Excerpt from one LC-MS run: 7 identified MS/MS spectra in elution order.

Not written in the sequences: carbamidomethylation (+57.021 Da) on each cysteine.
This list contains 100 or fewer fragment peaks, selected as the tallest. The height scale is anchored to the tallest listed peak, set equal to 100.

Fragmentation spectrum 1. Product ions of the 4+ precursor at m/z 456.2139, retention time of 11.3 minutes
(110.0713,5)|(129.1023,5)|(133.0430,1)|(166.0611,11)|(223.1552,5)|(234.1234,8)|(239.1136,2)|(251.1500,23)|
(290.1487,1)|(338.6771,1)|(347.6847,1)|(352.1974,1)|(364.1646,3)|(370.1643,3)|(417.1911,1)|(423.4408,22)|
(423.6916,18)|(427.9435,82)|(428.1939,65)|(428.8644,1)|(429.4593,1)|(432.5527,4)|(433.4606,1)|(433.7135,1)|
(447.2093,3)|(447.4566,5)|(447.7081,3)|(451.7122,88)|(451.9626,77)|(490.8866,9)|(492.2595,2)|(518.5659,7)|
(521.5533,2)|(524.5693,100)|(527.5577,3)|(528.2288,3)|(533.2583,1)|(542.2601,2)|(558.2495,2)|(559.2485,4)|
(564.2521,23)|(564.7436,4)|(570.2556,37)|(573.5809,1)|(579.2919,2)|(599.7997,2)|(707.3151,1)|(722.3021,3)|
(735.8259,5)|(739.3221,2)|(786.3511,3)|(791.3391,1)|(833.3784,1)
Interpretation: IHTGERPYECSKCGK
Conf.: 0.99
Explained peaks:
- y13³⁺, 524.5693
- precursor-H2O⁴⁺, 451.7122
- y14⁴⁺, 427.9435
- precursor-NH3⁴⁺, 451.9626
- y14⁴⁺ isotope, 428.1939
- y14³⁺, 570.2556
- b2, 251.1500
- y12³⁺, 490.8866
- a2, 223.1552
- immonium H, 110.0713
- y12²⁺, 735.8259
- y1-H2O, 129.1023
- b14³⁺, 559.2485
- y9²⁺, 564.7436
- y6²⁺, 370.1643
- y3, 364.1646
- y6-NH3, 722.3021
- y13²⁺, 786.3511
- b9²⁺, 542.2601
- y5, 579.2919
- int. HT, 239.1136
- y4, 492.2595
- y6, 739.3221
- b3, 352.1974
- y11²⁺, 707.3151
- b9-H2O²⁺, 533.2583
- y10³⁺, 428.8644
- b6²⁺, 347.6847
- immonium C(cam), 133.0430
- b6-H2O²⁺, 338.6771
- y5²⁺, 290.1487

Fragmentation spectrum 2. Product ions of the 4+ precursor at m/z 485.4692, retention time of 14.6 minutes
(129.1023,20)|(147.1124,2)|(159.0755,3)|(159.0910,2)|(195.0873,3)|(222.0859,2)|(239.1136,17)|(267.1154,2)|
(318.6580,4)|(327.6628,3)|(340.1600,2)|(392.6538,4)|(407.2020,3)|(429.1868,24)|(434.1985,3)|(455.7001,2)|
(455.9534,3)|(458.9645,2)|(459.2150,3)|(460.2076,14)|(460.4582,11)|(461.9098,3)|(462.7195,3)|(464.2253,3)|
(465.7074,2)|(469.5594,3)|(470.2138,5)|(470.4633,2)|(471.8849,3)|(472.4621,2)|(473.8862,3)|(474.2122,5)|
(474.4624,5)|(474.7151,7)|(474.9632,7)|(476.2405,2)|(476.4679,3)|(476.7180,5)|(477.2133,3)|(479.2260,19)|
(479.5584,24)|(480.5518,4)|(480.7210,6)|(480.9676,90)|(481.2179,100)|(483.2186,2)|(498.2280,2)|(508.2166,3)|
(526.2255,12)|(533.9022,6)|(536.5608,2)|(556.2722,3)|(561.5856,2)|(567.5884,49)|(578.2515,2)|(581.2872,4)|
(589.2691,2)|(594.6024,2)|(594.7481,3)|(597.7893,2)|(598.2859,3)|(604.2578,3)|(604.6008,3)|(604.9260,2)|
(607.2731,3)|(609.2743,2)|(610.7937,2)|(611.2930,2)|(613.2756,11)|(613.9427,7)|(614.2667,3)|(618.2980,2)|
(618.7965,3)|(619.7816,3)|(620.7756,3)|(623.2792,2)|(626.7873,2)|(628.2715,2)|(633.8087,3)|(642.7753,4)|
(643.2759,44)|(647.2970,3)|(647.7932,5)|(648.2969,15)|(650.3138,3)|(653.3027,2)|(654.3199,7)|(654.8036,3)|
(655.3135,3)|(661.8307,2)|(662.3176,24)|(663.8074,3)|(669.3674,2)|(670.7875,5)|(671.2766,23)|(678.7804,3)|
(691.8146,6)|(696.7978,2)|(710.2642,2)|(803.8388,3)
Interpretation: THTGEKPYRCSECWK
Conf.: 0.99
Explained peaks:
- precursor-NH3⁴⁺, 481.2179
- precursor-H2O⁴⁺, 480.9676
- y13³⁺, 567.5884
- y9²⁺, 643.2759
- y9³⁺, 429.1868
- y1-H2O, 129.1023
- b2, 239.1136
- y14⁴⁺, 460.2076
- b5, 526.2255
- y14⁴⁺ isotope, 460.4582
- y14³⁺, 613.2756
- b6, 654.3199
- y12³⁺, 533.9022
- b6-H2O²⁺, 318.6580
- y8²⁺, 594.7481
- b6²⁺, 327.6628
- b5-H2O, 508.2166
- b10-NH3²⁺, 607.2731
- int. TG, 159.0755
- y10³⁺, 471.8849
- b13²⁺, 803.8388
- y4-H2O, 604.2578
- b3, 340.1600
- y1, 147.1124
- a5, 498.2280
- immonium W, 159.0910

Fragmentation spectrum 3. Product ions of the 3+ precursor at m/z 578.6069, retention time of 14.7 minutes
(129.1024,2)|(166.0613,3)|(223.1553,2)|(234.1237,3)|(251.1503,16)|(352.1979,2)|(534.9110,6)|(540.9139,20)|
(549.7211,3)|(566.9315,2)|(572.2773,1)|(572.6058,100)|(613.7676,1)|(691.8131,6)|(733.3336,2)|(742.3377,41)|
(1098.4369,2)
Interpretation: IHTGVKPYGCEQCGK
Conf.: 0.90
Explained peaks:
- precursor-H2O³⁺, 572.6058
- y13²⁺, 742.3377
- y14³⁺, 540.9139
- b2, 251.1503
- y12²⁺, 691.8131
- y9²⁺, 549.7211
- b3, 352.1979
- y13-H2O²⁺, 733.3336
- y1-H2O, 129.1024
- a2, 223.1553
- y9, 1098.4369
- y10²⁺, 613.7676

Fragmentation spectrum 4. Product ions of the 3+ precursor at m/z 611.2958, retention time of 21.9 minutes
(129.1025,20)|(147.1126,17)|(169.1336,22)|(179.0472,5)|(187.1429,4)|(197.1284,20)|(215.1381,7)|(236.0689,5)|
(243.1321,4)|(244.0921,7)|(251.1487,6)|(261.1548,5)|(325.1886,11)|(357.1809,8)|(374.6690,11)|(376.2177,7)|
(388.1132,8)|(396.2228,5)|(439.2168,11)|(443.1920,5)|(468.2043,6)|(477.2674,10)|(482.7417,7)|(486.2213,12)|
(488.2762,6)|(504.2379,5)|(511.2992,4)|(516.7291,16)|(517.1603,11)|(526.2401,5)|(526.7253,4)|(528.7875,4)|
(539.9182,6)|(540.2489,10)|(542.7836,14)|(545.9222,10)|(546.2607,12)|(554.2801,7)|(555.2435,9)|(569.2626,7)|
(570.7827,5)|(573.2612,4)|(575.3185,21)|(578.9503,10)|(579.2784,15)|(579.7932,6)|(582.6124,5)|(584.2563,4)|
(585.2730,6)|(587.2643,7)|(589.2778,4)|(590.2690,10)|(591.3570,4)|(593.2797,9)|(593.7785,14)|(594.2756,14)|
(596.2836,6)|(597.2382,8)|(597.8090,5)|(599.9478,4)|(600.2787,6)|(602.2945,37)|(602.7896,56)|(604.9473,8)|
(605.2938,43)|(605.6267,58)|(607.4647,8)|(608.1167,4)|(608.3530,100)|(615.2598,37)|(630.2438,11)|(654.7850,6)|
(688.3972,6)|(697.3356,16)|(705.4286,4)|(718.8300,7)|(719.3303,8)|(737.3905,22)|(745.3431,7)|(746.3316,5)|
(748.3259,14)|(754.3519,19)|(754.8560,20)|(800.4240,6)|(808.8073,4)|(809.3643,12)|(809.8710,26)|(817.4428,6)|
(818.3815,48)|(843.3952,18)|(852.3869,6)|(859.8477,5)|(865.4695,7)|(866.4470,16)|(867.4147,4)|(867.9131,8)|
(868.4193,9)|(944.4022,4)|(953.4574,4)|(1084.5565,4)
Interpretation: PVQAKFEFHHGDYEK
Conf.: 0.99
Explained peaks:
- precursor-NH3³⁺, 605.6267
- y13²⁺, 818.3815
- precursor-H2O³⁺, 605.2938
- y13-NH3²⁺, 809.8710
- a2, 169.1336
- y1-H2O, 129.1025
- y12²⁺ isotope, 754.8560
- b2, 197.1284
- y12²⁺, 754.3519
- b14²⁺, 843.3952
- y1, 147.1126
- b12²⁺, 697.3356
- y8²⁺, 516.7291
- b9²⁺, 542.7836
- y6, 748.3259
- y13³⁺ isotope, 546.2607
- y6²⁺, 374.6690
- y3, 439.2168
- b3, 325.1886
- y13³⁺, 545.9222
- y14²⁺ isotope, 868.4193
- y11²⁺ isotope, 719.3303
- y14²⁺, 867.9131
- y11²⁺, 718.8300
- y12-H2O²⁺, 745.3431
- y10²⁺, 654.7850
- b7, 800.4240
- b4, 396.2228
- y7²⁺, 443.1920
- b9, 1084.5565

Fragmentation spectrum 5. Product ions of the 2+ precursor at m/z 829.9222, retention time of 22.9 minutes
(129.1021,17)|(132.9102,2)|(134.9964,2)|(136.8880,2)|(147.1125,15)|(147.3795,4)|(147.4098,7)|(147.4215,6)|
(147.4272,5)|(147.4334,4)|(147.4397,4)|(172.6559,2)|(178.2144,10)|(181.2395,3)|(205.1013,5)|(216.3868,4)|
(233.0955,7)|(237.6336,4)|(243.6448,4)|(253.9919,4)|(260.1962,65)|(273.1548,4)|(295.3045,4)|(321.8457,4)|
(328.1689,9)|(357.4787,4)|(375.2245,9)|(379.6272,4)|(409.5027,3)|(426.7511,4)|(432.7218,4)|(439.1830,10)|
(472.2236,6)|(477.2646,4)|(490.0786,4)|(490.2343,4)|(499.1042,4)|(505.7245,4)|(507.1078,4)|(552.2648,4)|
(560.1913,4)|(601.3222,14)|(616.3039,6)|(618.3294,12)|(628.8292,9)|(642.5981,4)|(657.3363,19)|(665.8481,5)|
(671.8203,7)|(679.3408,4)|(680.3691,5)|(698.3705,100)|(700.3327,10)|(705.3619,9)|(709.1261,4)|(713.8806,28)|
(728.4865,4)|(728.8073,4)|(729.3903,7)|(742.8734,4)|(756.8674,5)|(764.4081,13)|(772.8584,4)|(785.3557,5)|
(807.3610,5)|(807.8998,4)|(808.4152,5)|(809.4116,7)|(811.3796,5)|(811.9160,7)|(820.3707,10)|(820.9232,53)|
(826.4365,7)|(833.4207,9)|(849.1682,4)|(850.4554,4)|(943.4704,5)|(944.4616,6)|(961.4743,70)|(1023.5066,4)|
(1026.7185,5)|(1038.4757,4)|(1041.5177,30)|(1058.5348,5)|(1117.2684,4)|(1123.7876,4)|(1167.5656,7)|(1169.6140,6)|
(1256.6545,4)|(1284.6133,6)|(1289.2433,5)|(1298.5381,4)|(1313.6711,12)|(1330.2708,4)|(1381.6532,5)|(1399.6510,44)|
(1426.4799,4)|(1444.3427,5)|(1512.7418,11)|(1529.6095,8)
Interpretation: MTLGSKSQQPPEDIK
Conf.: 0.99
Explained peaks:
- y6, 698.3705
- b9, 961.4743
- y2, 260.1962
- precursor-H2O²⁺, 820.9232
- b13, 1399.6510
- y9, 1041.5177
- y13²⁺, 713.8806
- y12²⁺, 657.3363
- y1-H2O, 129.1021
- y1, 147.1125
- y5, 601.3222
- y14²⁺, 764.4081
- y12, 1313.6711
- b6, 618.3294
- b14, 1512.7418
- b13²⁺, 700.3327
- int. PPED, 439.1830
- y3, 375.2245
- b7, 705.3619
- b8, 833.4207
- b3-H2O, 328.1689
- y11²⁺, 628.8292
- b2, 233.0955
- y7, 826.4365
- y7-NH3, 809.4116
- b12, 1284.6133
- b9-NH3, 944.4616
- b5-H2O, 472.2236
- y10, 1169.6140
- y7-H2O, 808.4152
- b9-H2O, 943.4704
- b14²⁺, 756.8674
- y6-H2O, 680.3691
- a2, 205.1013
- b13-H2O, 1381.6532
- b10, 1058.5348
- y9-H2O, 1023.5066
- int. GSK, 273.1548
- int. PPEDI, 552.2648
- y11, 1256.6545
- b5, 490.2343

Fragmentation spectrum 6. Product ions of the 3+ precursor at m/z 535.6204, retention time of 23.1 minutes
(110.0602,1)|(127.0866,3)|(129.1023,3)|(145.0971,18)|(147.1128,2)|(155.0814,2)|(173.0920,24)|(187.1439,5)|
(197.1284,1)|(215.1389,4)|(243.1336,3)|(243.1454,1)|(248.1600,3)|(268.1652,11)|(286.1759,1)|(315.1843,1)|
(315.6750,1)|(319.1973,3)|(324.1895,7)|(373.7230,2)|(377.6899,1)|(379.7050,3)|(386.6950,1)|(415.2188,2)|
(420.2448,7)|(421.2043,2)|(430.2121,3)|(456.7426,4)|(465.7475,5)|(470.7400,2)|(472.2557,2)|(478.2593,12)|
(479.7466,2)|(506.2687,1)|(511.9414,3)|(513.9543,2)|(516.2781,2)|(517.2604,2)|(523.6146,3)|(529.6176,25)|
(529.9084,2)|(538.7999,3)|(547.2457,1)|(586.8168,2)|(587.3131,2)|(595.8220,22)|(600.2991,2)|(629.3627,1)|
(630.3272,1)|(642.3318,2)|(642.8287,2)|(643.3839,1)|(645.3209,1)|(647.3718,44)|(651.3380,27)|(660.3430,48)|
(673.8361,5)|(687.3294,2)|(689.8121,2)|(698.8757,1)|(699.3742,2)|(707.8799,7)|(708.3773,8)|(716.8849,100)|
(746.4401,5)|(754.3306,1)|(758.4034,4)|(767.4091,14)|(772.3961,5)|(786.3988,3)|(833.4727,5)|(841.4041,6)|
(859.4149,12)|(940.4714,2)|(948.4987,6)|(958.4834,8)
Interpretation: ATIENKDSVLNTATK
Conf.: 0.99
Explained peaks:
- y13²⁺, 716.8849
- y12²⁺, 660.3430
- y6, 647.3718
- y12-H2O²⁺, 651.3380
- precursor-H2O³⁺, 529.6176
- b2, 173.0920
- y11²⁺, 595.8220
- a2, 145.0971
- y14²⁺, 767.4091
- b8, 859.4149
- y13³⁺, 478.2593
- b3-H2O, 268.1652
- y13-NH3²⁺, 708.3773
- b9, 958.4834
- y13-H2O²⁺, 707.8799
- y6²⁺, 324.1895
- y4, 420.2448
- y9, 948.4987
- b8-H2O, 841.4041
- y8, 833.4727
- int. TI-CO, 187.1439
- y9-H2O²⁺, 465.7475
- y7, 746.4401
- int. TI, 215.1389
- y14-H2O²⁺, 758.4034
- y2, 248.1600
- y14³⁺, 511.9414
- y1-H2O, 129.1023
- y3, 319.1973
- int. IE, 243.1336
- y10²⁺, 538.7999
- b8²⁺, 430.2121
- y1, 147.1128
- b9-H2O, 940.4714
- b8-H2O²⁺, 421.2043
- b9-H2O²⁺, 470.7400
- y11-NH3²⁺, 587.3131
- b2-H2O, 155.0814
- b4, 415.2188
- y5-H2O, 516.2781
- y5-NH3, 517.2604
- y7²⁺, 373.7230
- b9²⁺, 479.7466
- y11-H2O²⁺, 586.8168
- int. NK, 243.1454
- y6-H2O, 629.3627
- y6-H2O²⁺, 315.1843
- y6-NH3²⁺, 315.6750
- b7²⁺, 386.6950
- int. TI-H2O, 197.1284
- b3, 286.1759
- b7-H2O²⁺, 377.6899

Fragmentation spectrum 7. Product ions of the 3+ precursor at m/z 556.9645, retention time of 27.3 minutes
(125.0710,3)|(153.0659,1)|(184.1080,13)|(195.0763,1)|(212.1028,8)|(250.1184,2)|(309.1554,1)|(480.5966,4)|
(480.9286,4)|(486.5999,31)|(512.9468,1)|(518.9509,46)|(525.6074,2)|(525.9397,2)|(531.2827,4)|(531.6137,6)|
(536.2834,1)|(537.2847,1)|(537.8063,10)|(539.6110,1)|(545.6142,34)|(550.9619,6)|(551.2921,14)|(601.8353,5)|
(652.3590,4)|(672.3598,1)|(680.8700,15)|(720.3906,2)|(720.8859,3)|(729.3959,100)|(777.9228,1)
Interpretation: NPPGTQPIARSEVFR
Conf.: 0.90
Explained peaks:
- y13²⁺, 729.3959
- y14³⁺, 518.9509
- y13³⁺, 486.5999
- y12²⁺, 680.8700
- precursor-NH3³⁺, 551.2921
- a2, 184.1080
- y9²⁺, 537.8063
- b2, 212.1028
- precursor-H2O³⁺, 550.9619
- y10²⁺, 601.8353
- y11²⁺, 652.3590
- y13-NH3²⁺, 720.8859
- y13-H2O²⁺, 720.3906
- b2-NH3, 195.0763
- b3, 309.1554
- y12-NH3²⁺, 672.3598
- y14²⁺, 777.9228

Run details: Recorded for this sample: run type: standard. The experiment used HCD for fragmentation. Source: synthetic peptides.